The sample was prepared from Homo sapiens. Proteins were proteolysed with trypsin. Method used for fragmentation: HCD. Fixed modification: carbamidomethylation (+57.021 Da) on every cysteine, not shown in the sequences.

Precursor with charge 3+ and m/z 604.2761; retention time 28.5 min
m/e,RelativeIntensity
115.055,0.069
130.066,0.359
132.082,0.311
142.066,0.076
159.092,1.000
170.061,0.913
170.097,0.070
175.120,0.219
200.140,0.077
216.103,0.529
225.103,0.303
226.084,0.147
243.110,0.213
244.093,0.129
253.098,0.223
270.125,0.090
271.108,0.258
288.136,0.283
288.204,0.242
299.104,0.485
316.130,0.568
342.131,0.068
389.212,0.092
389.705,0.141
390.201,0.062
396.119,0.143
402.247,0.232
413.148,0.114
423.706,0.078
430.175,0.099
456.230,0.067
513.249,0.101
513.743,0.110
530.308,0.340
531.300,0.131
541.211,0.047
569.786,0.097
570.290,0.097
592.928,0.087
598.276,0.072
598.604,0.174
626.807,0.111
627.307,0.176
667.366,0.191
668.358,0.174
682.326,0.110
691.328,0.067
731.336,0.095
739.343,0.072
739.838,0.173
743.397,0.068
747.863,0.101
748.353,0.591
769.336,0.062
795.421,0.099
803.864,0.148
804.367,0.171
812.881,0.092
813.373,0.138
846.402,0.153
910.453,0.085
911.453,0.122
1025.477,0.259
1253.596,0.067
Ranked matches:
#1 WENQN[Deamidated]IDDQHQNLR 90%
#2 WENQ[Deamidated]NIDDQHQNLR 5%
The doubt is over which residue is modified.
Calculated monoisotopic mass: 1809.8030 Da; Precursor error: +1.9 ppm; Explained intensity: 54%; Precursor neutral mass: 1809.806 Da
Ions assigned (best match): y1+ (175.120); y2+ (288.204); y3+ (402.247); y4+ (530.308); y5+ (667.366); y6+ (795.421); y7+ (910.453); y8+ (1025.477); y8++ (513.249); y9++ (569.786); y10+ (1253.596); y10++ (627.307); y11++ (691.328); y12++ (748.353); y13++ (812.881); b2+ (316.130); b3+ (430.175); y6-NH3++ (389.705); y11-H2O++ (682.326); y12-H2O++ (739.343); y12-NH3++ (739.838); y13-H2O++ (803.864); y13-NH3++ (804.367); b3-NH3+ (413.148); b4-NH3+ (541.211); a2+ (288.136); precursor-H2O+++ (598.276); precursor-NH3+++ (598.604); internal EN-H2O (226.084); internal NQ (243.110); internal EN (244.093); immonium W (159.092); y9++ M+1 (570.290)